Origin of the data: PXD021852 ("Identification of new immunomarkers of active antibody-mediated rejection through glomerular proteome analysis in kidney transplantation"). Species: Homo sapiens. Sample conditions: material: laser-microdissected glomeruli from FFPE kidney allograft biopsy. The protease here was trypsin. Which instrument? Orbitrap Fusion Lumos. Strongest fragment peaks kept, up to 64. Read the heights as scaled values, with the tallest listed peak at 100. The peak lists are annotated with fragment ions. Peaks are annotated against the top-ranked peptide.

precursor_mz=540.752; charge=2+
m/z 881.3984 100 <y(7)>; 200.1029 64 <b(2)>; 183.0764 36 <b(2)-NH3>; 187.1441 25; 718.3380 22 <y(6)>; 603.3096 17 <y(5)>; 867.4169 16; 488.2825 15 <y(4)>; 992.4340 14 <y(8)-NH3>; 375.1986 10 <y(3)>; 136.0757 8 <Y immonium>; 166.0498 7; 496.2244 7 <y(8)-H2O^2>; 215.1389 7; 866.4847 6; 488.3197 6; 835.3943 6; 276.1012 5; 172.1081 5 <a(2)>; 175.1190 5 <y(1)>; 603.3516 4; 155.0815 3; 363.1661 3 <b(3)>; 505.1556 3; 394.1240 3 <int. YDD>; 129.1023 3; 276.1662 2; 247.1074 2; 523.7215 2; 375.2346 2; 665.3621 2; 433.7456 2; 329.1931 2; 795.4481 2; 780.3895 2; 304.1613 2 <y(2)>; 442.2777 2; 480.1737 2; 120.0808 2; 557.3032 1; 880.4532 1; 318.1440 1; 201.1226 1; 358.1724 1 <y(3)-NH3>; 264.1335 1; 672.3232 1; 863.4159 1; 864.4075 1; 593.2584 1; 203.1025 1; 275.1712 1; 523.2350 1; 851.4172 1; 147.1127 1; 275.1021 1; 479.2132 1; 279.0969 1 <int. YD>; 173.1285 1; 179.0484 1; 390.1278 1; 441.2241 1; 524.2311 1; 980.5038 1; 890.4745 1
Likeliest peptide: AQYDDIAT[+27.9949]R
Posterior probability: 90%
Next best: nothing close
Modified residues: formylation on T8 | Formula: C45H69N13O18 | Matched intensity: 69% | Bond coverage: 7 of 8 | Order taken from the database: A1-Q2